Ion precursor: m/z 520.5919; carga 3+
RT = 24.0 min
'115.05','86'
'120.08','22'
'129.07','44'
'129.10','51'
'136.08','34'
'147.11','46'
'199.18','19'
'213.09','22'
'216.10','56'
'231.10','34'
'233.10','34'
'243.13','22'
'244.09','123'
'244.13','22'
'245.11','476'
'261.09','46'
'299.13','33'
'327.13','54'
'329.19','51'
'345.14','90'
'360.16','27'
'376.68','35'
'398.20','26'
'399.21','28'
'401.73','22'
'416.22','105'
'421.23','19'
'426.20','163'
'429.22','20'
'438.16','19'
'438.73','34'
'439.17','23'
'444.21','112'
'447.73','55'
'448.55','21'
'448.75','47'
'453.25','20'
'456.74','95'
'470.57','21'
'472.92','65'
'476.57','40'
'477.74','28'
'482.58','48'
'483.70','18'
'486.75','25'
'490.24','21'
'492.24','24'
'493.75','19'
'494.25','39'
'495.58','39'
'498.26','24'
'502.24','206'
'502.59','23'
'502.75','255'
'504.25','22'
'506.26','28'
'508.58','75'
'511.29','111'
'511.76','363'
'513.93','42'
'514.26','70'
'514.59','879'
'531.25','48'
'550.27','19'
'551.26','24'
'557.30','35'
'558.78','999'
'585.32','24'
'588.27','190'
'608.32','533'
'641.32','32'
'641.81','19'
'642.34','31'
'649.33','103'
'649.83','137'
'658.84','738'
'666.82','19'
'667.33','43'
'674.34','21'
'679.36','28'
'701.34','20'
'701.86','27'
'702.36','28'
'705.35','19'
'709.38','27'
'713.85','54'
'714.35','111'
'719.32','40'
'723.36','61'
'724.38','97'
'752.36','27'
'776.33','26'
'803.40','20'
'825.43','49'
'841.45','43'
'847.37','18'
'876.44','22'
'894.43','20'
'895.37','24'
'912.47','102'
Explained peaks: 115.05 is b2 | 129.07 is internal AG | 213.09 is internal ET-H2O | 216.10 is a3 | 231.10 is internal ET | 244.09 is b3 | 327.13 is b4-H2O | 329.19 is y3 | 345.14 is b4 | 360.16 is y7++ | 416.22 is y4 | 421.23 is b9++ | 426.20 is b5-H2O | 444.21 is b5 | 477.74 is b10-H2O++ | 482.58 is y14+++ | 486.75 is b10++ | 502.24 is y10++ | 506.26 is b11-H2O++ | 514.59 is parent-H2O+++ | 531.25 is y5 | 550.27 is y11-NH3++ | 557.30 is b6 | 558.78 is y11++ | 588.27 is y6 | 608.32 is y12++ | 649.83 is y13-H2O++ | 658.84 is y13++ | 714.35 is y14-H2O++ | 723.36 is y14++ | 776.33 is y8 | 841.45 is b9 | 847.37 is y9
Sequences that fit:
1. GGETVIRAGMGDSPGR | 99%
Formula: C62H106N22O23S
Calculated monoisotopic mass: 1558.7522 Da
Matched intensity: 60%
Precursor neutral mass: 1558.754 Da

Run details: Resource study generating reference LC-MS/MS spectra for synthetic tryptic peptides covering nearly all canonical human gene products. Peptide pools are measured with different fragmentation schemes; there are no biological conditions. Sample conditions: run type: standard. Fragmentation | HCD. No biological sample was used; the peptides were synthesised.